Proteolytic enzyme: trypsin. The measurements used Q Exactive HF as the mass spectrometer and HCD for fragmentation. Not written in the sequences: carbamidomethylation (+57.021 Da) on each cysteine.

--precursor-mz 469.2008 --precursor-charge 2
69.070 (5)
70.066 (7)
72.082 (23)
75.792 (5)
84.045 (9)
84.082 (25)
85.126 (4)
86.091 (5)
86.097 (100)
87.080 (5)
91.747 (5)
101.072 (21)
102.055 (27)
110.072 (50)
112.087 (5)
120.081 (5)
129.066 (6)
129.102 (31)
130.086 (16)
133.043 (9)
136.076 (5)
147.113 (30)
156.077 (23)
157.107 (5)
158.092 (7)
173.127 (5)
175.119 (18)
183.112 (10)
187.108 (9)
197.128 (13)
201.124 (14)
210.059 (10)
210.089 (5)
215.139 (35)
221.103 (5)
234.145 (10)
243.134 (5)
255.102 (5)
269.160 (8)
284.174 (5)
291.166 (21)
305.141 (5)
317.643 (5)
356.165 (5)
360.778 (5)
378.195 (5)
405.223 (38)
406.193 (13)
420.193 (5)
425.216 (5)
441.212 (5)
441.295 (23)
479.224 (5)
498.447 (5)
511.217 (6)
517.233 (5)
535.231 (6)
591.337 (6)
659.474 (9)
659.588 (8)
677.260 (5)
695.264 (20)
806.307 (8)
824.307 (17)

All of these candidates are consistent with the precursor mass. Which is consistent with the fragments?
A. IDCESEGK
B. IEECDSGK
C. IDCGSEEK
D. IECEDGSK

Answer: D

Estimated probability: 0.99
Marked peaks: y1 (147.113) | y2 (234.145) | y3 (291.166) | y4 (406.193) | y5 (535.231) | y6 (695.264) | y7 (824.307) | b2 (243.134) | y1-H2O (129.102) | y1-NH3 (130.086) | y6-H2O (677.260) | a2 (215.139) | imm. E-H2O (84.045) | imm. K-NH3 (84.082) | imm. L/I (86.097) | imm. E (102.055) | imm. C(cam) (133.043)